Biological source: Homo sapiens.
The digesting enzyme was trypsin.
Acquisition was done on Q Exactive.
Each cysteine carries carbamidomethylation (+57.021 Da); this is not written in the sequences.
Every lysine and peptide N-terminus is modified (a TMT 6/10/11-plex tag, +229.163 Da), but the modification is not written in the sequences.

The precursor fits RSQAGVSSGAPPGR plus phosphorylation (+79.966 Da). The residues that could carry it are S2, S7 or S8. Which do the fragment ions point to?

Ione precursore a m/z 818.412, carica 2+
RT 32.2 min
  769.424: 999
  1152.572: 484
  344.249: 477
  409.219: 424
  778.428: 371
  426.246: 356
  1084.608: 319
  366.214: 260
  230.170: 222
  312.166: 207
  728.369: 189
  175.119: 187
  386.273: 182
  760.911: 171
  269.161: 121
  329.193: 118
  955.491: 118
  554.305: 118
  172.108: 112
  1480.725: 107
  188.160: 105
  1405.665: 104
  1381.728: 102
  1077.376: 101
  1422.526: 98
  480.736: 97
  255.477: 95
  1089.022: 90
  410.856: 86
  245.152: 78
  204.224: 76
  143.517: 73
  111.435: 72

Agreement with y8 at 728.369 and y11 at 955.491 is found for S2 but not for S7. Looking at y8 at 728.369 and y11 at 955.491, the match is with S2, not with S8. Assigned site S2: RS(ph)QAGVSSGAPPGR.

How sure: 0.98
Interpreted peaks: 769.424 p-H3PO4++; 1152.572 y13-H3PO4; 409.219 y4-NH3; 426.246 y4; 230.170 cleaved tag; 312.166 y3-NH3; 728.369 y8; 175.119 y1; 386.273 b1; 329.193 y3; 955.491 y11; 554.305 y6